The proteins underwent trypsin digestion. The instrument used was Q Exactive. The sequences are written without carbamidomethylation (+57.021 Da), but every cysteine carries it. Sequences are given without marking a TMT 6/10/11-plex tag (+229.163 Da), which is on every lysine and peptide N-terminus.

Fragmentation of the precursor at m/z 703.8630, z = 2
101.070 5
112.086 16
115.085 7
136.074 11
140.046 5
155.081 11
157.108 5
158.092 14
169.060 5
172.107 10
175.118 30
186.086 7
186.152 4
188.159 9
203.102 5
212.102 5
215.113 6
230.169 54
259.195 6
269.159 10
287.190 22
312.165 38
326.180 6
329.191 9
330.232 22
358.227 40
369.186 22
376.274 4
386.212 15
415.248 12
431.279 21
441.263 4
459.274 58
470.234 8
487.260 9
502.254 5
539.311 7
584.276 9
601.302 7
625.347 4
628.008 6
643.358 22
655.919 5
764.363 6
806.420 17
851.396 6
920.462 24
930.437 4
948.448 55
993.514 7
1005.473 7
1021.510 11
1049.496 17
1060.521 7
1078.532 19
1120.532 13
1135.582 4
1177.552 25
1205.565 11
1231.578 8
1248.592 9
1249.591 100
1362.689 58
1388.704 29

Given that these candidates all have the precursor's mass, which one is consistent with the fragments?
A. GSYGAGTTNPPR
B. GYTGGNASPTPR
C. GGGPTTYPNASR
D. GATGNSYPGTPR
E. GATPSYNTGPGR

Answer: E
Matched b and y ions stand at 3 for A, 3 for B, 3 for C, 7 for D and 18 for E.

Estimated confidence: near certain, 99%
Ion assignments:
ion	m/z
b3	459.274
y9	948.448
cleaved tag	230.169
b2	358.227
y3-NH3	312.165
y1	175.118
b7	920.462
a2	330.232
b1	287.190
b5	643.358
y4-NH3	369.186
a3	431.279
b9	1078.532
b6	806.420
y10	1049.496
imm. R-NH3	112.086
y4	386.212
y1-NH3	158.092
y11	1120.532
imm. Y	136.074
b8	1021.510
int GP	155.081
y5	487.260
y3	329.191
y6-NH3	584.276
y5-NH3	470.234
a8	993.514
y6	601.302
b9-H2O	1060.521
y2-NH3	215.113
y7	764.363
y8	851.396
a1	259.195
y1-H2O	157.108
int GPG	212.102
y9-H2O	930.437
b3-H2O	441.263
b5-H2O	625.347